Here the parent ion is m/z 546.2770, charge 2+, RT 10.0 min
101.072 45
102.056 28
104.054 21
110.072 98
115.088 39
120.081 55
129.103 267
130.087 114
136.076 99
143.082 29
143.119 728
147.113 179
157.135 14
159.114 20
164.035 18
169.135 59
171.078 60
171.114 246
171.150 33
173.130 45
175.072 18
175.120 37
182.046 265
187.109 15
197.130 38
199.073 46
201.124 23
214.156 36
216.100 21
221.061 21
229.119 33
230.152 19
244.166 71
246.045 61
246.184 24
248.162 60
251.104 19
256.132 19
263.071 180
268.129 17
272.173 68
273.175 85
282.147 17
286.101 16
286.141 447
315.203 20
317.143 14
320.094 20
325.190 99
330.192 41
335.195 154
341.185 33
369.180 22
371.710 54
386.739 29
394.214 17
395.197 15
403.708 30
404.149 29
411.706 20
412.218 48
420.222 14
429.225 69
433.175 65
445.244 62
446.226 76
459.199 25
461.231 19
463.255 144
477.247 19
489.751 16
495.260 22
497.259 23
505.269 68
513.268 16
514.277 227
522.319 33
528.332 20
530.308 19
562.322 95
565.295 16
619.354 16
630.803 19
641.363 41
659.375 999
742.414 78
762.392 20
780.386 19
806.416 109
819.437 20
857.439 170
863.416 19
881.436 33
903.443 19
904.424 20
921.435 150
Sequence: GLDM(ox)PVQSTK 99%
Chemical formula: C45H78N12O17S
Precursor mass error: +6.0 ppm
Backbone bonds with an ion: 8 of 9
From protein: Large ribosomal subunit protein mL58 (MRPL20, P22354)
Species: Saccharomyces cerevisiae
Residues whose order the peaks leave open: G1-L2
Annotated peaks: 101.072 [Q immonium], 104.054 [M immonium], 129.103 [y1-H2O], 130.087 [y1-NH3], 143.119 [a2], 147.113 [y1], 169.135 [internal PV-CO], 171.114 [b2], 197.130 [internal PV], 201.124 [internal LD-CO], 216.100 [internal QS], 229.119 [internal LD], 230.152 [y2-H2O], 248.162 [y2], 263.071 [internal DM(ox)], 268.129 [b3-H2O], 286.141 [b3], 325.190 [internal PVQ], 330.192 [y6^2], 335.195 [y3], 369.180 [b4-CH4SO], 371.710 [y7-CH4SO^2], 395.197 [y7-NH3^2], 403.708 [y7^2], 412.218 [internal PVQS], 433.175 [b4], 445.244 [y4-H2O], 446.226 [y4-NH3], 463.255 [y4], 513.268 [internal PVQST], 514.277 [precursor-CH4SO^2], 562.322 [y5], 641.363 [y6-H2O], 659.375 [y6], 742.414 [y7-CH4SO], 806.416 [y7], 857.439 [y8-CH4SO], 881.436 [b9-CH4SO], 904.424 [y8-NH3], 921.435 [y8]

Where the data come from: The sample was obtained from Saccharomyces cerevisiae. The proteins had been digested by trypsin. The peptide ions were fragmented by HCD.